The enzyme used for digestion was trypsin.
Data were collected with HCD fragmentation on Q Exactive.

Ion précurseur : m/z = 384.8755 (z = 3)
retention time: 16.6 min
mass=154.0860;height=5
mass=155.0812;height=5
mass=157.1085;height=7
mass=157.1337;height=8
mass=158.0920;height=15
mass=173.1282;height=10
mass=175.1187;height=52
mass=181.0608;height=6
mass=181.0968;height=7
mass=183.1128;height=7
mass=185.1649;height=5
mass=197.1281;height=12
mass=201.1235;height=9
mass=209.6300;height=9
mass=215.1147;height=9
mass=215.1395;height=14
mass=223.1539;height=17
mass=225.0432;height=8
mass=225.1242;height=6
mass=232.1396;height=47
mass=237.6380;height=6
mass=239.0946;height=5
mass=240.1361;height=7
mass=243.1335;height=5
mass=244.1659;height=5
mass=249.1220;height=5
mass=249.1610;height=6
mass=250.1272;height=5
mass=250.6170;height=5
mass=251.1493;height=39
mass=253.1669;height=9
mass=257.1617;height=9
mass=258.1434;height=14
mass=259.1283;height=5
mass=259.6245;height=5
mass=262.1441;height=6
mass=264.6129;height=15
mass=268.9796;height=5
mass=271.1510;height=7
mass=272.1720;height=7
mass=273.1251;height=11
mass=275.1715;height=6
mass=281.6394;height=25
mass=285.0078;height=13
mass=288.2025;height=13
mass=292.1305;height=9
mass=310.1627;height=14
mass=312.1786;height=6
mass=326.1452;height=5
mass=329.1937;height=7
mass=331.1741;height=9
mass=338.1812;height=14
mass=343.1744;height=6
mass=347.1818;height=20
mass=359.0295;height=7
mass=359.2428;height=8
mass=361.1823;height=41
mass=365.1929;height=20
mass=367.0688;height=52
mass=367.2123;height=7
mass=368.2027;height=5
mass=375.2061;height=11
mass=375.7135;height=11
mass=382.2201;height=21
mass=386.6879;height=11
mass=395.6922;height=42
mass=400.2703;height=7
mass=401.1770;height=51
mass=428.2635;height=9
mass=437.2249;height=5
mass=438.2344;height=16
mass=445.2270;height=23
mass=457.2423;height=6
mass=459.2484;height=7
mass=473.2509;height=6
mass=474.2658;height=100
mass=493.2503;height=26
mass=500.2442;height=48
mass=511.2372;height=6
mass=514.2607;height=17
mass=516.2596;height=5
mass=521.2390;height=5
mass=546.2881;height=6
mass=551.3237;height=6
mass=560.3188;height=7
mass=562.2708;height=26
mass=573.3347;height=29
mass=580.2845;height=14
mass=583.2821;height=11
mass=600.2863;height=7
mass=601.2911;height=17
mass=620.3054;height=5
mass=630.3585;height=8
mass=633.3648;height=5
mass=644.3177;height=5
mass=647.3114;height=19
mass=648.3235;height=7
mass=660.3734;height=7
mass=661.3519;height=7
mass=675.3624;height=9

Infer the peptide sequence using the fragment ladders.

Precursor: m/z 384.8755; charge: 3+; neutral mass: 1151.605 Da.

The y series is read from the C-terminus and starts from water plus a proton (19.018):
y1 175.1187: +156.1009 = R
y2 232.1396: +57.0209 = G
y3 361.1823: +129.0427 = E
y4 474.2658: +113.0835 = L/I
y5 573.3347: +99.0689 = V
y6 660.3734: +87.0387 = S
How far from the last y ion to MH+? 492.24 = a gap, left open

For the b series, read from the N-terminus and start from a proton (1.007):
b2 251.1493: +250.1420 = possibly H + L/I (order not shown)
b3 365.1929: +114.0436 = N
b4 493.2503: +128.0574 = Q
b5 580.2845: +87.0342 = S

Putting the steps together: {250.1420}NQSVLEGR. This is not a full sequence. L stands for leucine or isoleucine, which have the same mass.

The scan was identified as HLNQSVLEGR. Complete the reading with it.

250.1420 = HL (calculated 250.143)
Total: 1151.605 Da calculated, 1151.605 Da from the precursor.

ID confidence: very strong
Matched peaks:
y1-18	157.1085
y1-17	158.0920
y1	175.1187
y3^2+	181.0968
y2-17	215.1147
a2	223.1539
y2	232.1396
y4^2+	237.6380
b2	251.1493
b5-18^2+	281.6394
b6-18^2+	331.1741
y3-18	343.1744
b3-18	347.1818
y3	361.1823
b3	365.1929
y4-17	457.2423
y4	474.2658
b4	493.2503
b5-18	562.2708
y5	573.3347
b5	580.2845
y6	660.3734